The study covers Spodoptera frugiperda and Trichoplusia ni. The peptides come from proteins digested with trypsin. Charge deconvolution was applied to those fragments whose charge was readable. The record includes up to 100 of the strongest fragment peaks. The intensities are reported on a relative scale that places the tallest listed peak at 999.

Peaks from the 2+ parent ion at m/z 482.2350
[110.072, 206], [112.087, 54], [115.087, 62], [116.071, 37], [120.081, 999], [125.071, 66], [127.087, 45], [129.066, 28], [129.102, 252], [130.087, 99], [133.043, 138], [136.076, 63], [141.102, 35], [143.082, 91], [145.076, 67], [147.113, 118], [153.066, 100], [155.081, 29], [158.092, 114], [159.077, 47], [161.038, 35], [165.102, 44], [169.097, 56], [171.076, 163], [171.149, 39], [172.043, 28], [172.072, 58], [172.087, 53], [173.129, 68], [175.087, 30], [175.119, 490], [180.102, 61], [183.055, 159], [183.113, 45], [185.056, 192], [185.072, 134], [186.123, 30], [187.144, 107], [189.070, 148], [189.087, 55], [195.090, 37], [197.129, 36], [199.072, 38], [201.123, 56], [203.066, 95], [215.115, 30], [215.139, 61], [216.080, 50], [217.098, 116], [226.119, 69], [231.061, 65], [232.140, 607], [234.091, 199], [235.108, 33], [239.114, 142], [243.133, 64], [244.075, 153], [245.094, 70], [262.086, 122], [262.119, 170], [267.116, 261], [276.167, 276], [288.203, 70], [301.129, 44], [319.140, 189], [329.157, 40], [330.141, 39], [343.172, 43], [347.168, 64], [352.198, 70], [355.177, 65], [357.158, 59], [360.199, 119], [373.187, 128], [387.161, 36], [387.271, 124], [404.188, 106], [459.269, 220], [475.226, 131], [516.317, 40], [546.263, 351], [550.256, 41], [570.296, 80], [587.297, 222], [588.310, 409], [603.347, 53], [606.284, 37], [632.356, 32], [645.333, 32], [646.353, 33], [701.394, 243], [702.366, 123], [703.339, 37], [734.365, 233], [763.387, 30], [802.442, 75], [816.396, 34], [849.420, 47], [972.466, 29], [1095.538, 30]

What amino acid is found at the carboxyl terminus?
R, arginine.

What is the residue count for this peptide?
It contains 10 residues.

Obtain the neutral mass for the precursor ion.
962.455 Da, which is the difference m/z − 1.00728 multiplied by 2.

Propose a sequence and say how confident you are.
{"FNGVAAGN(deam)GR": "secure, 99%"}

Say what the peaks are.
y1+ = 175.12, y2+ = 232.14, y3+ = 347.17, y4+ = 404.19, y5+ = 475.23, y6+ = 546.26, y7+ = 645.33, y9+ = 816.40, b2+ = 262.12, b3+ = 319.14, y1-NH3+ = 158.09, y2-NH3+ = 215.12, y3-H2O+ = 329.16, y3-NH3+ = 330.14, y4-NH3+ = 387.16, b2-NH3+ = 245.09, b3-H2O+ = 301.13, Imm-R-NH3 = 112.09, Imm-F = 120.08

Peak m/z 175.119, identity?
The peak at m/z 175.119 is assigned to y1+, which represents the last residue (R), charge 1+.

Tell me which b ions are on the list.
b2 and b3.

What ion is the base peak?
m/z 120.081 is assigned as Imm-F, that is, the immonium ion of phenylalanine.